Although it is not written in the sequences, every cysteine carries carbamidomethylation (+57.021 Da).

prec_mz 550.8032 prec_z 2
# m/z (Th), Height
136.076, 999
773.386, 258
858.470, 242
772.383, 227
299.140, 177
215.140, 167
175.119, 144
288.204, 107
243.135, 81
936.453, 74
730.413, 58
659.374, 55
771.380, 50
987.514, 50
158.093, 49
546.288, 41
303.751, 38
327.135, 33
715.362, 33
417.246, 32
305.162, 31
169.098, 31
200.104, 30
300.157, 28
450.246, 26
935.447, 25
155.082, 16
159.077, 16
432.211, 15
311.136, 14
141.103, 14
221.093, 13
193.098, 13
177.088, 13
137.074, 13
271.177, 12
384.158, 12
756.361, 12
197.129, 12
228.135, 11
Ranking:
1. LEGAALEELR	99%
Molecular formula: C47H81N13O17
Bonds covered: 9 of 9
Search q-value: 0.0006
Species: Equus caballus
Annotated peaks: 158.093 = y1-NH3, 175.119 = y1, 200.104 = internal-GAA, 215.140 = a2, 243.135 = b2, 271.177 = y2-NH3, 288.204 = y2, 300.157 = b3, 417.246 = y3, 546.288 = y4, 659.374 = y5, 730.413 = y6, 858.470 = y8, 987.514 = y9

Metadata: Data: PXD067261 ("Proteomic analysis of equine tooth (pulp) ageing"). This sample is of Equus caballus origin. The sample: material: dental pulp of cheek tooth; extract: guanidine hydrochloride extract. Cleaved with trypsin. The measurements were made on Q Exactive HF.